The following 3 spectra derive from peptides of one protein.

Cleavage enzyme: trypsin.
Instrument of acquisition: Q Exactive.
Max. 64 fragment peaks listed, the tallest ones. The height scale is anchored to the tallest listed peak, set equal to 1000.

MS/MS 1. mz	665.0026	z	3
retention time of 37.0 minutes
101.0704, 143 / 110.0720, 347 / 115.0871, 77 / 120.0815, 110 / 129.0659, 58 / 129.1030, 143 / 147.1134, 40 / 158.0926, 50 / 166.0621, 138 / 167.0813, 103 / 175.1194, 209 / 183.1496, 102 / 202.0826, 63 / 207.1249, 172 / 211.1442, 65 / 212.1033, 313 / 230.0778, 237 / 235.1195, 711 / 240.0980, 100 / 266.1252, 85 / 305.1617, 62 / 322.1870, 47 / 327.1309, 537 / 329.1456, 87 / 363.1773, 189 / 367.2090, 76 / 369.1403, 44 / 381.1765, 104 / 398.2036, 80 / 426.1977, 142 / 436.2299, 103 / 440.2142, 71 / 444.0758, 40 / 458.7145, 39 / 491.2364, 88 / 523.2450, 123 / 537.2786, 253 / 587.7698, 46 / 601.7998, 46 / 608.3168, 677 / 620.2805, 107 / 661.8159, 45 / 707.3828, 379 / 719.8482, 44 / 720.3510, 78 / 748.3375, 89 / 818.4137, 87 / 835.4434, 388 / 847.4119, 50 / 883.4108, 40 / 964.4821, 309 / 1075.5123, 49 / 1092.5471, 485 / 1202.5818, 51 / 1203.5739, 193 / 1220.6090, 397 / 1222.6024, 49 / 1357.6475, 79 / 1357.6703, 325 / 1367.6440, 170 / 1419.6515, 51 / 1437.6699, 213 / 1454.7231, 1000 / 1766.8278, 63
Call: LPNDVPHQQEQVATNFR
How sure: 99%
Peak labels:
175.1194  y1
322.1870  y2
436.2299  y3
537.2786  y4
608.3168  y5
707.3828  y6
835.4434  y7
964.4821  y8
1092.5471  y9
1220.6090  y10
1357.6703  y11
1454.7231  y12
211.1442  b2
440.2142  b4
158.0926  y1-NH3
305.1617  y2-NH3
818.4137  y7-NH3
1075.5123  y9-NH3
1202.5818  y10-H2O
1203.5739  y10-NH3
601.7998  y10-H2O++
1437.6699  y12-NH3
883.4108  y15-NH3++
719.8482  b13-H2O++
720.3510  b13-NH3++
183.1496  a2
202.0826  internal-ND-CO
207.1249  internal-PH-CO
212.1033  internal-PN
230.0778  internal-ND
235.1195  internal-PH
266.1252  internal-HQ
327.1309  internal-PND
329.1456  internal-NDV
363.1773  internal-PHQ
426.1977  internal-PNDV
491.2364  internal-PHQQ
620.2805  internal-PHQQE
748.3375  internal-PHQQEQ
101.0704  imm. Q
110.0720  imm. H
120.0815  imm. F

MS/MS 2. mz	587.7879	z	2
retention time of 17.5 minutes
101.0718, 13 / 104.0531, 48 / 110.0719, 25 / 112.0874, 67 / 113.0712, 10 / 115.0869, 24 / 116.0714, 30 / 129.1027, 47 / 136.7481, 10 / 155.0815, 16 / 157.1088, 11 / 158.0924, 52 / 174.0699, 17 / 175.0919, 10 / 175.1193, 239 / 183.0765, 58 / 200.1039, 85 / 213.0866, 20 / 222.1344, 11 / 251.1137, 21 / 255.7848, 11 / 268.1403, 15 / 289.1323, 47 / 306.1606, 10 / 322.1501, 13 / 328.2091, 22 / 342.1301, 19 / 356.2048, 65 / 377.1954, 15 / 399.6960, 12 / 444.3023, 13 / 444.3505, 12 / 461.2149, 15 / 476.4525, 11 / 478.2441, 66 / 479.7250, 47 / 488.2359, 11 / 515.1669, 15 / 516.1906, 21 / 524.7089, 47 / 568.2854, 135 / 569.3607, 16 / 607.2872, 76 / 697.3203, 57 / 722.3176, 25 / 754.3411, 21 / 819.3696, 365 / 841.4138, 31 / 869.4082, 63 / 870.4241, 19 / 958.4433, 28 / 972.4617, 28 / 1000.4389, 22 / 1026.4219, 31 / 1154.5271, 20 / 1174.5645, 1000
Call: AQRPDETAMR
How sure: 99%
Peak labels:
175.1193  y1
306.1606  y2
377.1954  y3
478.2441  y4
607.2872  y5
722.3176  y6
819.3696  y7
488.2359  y8++
200.1039  b2
356.2048  b3
568.2854  b5
697.3203  b6
399.6960  b7++
869.4082  b8
1000.4389  b9
157.1088  y1-H2O
158.0924  y1-NH3
289.1323  y2-NH3
461.2149  y4-NH3
958.4433  y8-NH3
479.7250  y8-NH3++
183.0765  b2-NH3
328.2091  a3
841.4138  a8
972.4617  a9
1174.5645  prec
213.0866  internal-PD
342.1301  internal-PDE
101.0718  imm. Q
104.0531  imm. M
112.0874  imm. R-NH3

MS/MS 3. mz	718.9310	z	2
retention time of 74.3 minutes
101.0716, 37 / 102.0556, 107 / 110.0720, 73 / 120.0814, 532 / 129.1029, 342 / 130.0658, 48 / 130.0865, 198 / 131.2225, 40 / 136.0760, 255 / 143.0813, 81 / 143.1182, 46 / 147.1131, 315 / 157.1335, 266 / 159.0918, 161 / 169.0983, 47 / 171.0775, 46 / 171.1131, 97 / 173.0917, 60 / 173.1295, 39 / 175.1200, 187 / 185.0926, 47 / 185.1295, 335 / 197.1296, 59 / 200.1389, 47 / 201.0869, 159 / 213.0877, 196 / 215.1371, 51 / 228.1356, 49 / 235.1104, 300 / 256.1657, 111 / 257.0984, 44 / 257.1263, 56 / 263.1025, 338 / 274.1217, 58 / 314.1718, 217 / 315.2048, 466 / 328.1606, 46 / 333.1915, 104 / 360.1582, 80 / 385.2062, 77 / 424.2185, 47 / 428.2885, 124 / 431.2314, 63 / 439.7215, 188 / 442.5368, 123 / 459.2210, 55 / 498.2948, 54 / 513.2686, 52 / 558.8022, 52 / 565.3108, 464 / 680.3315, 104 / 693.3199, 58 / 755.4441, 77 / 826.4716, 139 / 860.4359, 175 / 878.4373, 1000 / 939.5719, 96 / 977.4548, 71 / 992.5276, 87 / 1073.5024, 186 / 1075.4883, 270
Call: ALAELLAANAALPAK
How sure: 99%
Peak labels:
147.1131  y1
315.2048  y3
428.2885  y4
755.4441  y8
826.4716  y9
939.5719  y10
185.1295  b2
256.1657  b3
385.2062  b4
498.2948  b5
129.1029  y1-H2O
130.0865  y1-NH3
200.1389  y2-H2O
157.1335  a2
257.1263  internal-AAN
314.1718  internal-LAE
328.1606  internal-AANA
102.0556  imm. E

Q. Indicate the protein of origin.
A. PPM-type phosphatase domain-containing protein (HMPREF9195_01936, A0AA87TEH6, Treponema medium).

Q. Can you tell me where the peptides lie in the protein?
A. AQRPDETAMR (107-116), LPNDVPHQQEQVATNFR (188-204), ALAELLAANAALPAK (505-519).

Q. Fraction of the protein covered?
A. 8%, that is 42 of 550 residues.